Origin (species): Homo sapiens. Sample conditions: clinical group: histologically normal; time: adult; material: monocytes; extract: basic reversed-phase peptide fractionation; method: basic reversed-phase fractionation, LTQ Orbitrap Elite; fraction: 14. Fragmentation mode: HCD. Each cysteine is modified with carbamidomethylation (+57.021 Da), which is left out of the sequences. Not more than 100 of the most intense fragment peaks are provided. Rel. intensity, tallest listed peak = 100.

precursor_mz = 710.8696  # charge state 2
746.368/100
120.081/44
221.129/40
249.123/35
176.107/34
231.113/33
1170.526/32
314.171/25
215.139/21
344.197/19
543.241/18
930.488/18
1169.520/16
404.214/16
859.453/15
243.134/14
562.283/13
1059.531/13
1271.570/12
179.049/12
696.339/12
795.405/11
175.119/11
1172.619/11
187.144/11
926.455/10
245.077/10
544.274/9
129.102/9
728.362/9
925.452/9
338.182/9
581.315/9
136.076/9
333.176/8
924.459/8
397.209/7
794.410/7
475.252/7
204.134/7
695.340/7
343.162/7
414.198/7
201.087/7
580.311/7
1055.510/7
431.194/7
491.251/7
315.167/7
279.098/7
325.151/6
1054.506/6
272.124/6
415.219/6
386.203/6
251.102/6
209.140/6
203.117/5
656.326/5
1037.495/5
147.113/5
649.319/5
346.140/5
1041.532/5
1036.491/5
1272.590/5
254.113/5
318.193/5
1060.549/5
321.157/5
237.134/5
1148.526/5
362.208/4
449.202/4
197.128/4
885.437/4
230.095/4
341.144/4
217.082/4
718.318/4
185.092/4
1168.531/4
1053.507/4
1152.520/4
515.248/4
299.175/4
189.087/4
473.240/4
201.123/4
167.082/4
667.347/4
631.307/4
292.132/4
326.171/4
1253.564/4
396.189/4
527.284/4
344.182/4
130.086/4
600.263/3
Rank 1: FTIEALPSSAAEGK
Confidence: confident, 99%
Lower-ranked matches: nothing close
PTMs: none | Precursor error: +0.1 ppm | Matched intensity: 59% | From protein: Cell adhesion molecule CEACAM4 (CEACAM4, O75871) | Protein positions: 36-49 | Protein's organism: Homo sapiens
Peak annotations: {"y8": 746.368, "immonium F": 120.081, "a2": 221.129, "b2": 249.123, "b2-H2O": 231.113, "internal IEA": 314.171, "internal TI": 215.139, "b3-H2O": 344.197, "internal PSSAAE": 543.241, "y10": 930.488, "y4": 404.214, "b8": 859.453, "internal IE": 243.134, "b5": 562.283, "y11": 1059.531, "y12": 1172.619, "internal TI-CO": 187.144, "b5-H2O": 544.274, "y1-H2O": 129.102, "y8-H2O": 728.362, "y3": 333.176, "y5": 475.252, "y2": 204.134, "internal PSSA": 343.162, "internal PSSAA": 414.198, "internal EA": 201.087, "b4": 491.251, "y3-H2O": 315.167, "internal PSS": 272.124, "internal TIEA": 415.219, "y4-H2O": 386.203, "y1": 147.113, "y7": 649.319, "internal PSS-H2O": 254.113, "b3": 362.208, "internal TI-H2O": 197.128, "internal PS": 185.092, "b4-H2O": 473.240, "internal PS-H2O": 167.082, "y7-H2O": 631.307, "internal TIE-H2O": 326.171, "internal TIE": 344.182, "y1-NH3": 130.086}